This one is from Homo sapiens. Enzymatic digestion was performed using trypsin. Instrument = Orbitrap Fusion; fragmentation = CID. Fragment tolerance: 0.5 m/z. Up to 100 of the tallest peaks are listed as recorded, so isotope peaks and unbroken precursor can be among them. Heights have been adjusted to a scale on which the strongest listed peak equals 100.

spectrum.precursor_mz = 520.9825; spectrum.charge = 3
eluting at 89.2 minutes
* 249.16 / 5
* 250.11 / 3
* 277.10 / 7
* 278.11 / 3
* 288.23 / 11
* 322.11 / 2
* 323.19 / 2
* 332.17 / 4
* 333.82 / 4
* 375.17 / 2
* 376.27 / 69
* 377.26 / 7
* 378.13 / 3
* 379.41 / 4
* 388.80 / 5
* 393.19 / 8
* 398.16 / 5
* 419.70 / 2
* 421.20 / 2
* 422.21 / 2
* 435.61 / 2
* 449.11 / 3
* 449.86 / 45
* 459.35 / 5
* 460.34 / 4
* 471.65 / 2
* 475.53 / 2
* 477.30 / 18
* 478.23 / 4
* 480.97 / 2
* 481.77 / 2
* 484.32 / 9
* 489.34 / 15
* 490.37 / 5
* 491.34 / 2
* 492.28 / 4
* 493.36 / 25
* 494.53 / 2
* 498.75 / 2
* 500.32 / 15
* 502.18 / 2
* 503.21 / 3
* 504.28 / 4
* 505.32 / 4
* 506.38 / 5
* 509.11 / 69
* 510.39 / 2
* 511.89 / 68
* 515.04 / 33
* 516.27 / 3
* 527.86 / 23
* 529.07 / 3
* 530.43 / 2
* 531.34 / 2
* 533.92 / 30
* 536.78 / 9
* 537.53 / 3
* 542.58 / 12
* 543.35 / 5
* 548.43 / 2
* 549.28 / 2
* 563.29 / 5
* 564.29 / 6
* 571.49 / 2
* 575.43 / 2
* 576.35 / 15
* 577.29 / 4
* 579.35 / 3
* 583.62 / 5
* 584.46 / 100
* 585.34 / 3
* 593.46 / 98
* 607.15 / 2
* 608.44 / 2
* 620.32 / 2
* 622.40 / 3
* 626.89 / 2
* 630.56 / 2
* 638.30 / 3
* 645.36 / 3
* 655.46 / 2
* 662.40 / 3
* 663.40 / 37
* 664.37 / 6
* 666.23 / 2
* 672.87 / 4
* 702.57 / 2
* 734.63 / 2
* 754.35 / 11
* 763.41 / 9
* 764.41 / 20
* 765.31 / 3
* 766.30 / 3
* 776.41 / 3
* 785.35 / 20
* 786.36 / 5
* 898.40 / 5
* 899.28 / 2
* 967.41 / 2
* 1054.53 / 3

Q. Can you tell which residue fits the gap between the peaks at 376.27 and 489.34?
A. The step is 113.07; leucine or isoleucine (L/I) has residue mass 113.08 and matches it.

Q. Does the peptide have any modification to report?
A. Yes. Reportable: a TMT 6/10/11-plex tag on the N-terminus and a TMT 6/10/11-plex tag on K10.

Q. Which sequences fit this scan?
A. (tmt)-AIQNEISSLK(tmt) - high

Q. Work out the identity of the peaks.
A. y(1) 376.27; y(2) 489.34; y(3) 576.35; y(4) 663.40; y(5) 776.41; y(5)++ 388.80; y(7)++ 510.39; b(5) 785.35; b(5)++ 393.19; b(6)++ 449.86; b(7)++ 493.36; b(8)++ 536.78; b(9)++ 593.46; y(4)-H2O 645.36; b(7)-H2O++ 484.32; b(8)-H2O 1054.53; b(8)-H2O++ 527.86; b(9)-H2O++ 584.46; parent-H2O+++ 515.04; y(1) isotope 377.26; y(2) isotope 490.37; y(3) isotope 577.29; y(4) isotope 664.37; b(5) isotope 786.36

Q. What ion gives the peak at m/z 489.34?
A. The peak at m/z 489.34 belongs to y(2), i.e. the last 2 residues (LK), charge 1+.

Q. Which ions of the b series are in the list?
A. b5, b6, b7, b8 and b9.

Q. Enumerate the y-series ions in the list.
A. y1, y2, y3, y4, y5 and y7.